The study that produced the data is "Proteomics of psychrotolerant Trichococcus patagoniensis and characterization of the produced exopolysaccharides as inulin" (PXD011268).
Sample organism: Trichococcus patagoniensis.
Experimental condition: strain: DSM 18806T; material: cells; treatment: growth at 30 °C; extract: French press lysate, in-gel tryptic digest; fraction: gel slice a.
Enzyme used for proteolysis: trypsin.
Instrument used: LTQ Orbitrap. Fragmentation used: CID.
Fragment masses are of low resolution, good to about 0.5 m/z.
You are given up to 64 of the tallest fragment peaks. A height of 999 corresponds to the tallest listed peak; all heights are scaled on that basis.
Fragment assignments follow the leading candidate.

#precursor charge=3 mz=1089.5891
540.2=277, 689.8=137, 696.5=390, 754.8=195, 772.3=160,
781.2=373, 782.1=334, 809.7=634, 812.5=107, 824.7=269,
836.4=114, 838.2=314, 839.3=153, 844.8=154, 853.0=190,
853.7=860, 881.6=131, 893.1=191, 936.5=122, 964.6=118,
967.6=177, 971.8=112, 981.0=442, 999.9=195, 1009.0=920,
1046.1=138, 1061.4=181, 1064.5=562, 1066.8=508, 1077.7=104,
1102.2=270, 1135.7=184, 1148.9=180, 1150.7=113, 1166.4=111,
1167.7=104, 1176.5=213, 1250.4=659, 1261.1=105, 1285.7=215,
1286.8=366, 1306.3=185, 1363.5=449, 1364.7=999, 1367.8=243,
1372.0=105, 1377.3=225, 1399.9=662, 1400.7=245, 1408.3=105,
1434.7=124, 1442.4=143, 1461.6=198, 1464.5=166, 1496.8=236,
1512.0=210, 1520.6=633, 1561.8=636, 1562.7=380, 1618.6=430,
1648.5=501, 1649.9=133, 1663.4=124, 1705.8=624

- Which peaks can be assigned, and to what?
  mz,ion
696.5,y_5
967.6,y_8
1064.5,y_9
1135.7,y_10
1250.4,y_11
1363.5,y_12
1464.5,y_13
1561.8,y_14
781.2,y_14++
1648.5,y_15
824.7,y_15++
881.6,y_16++
981.0,y_18++
1399.9,y_26++
1520.6,y_28++
540.2,b_5
1705.8,b_16
853.7,b_16++
1009.0,b_19++
1066.8,b_20++
1102.2,b_21++
1150.7,b_22++
1367.8,b_26++
936.5,y_17-H2O++
1176.5,b_11-NH3
893.1,b_17-H2O++
1562.7,y_14 13C

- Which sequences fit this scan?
  NIQLAPEVEKALAQLSPTLDAPSAIYEQTR (0.99)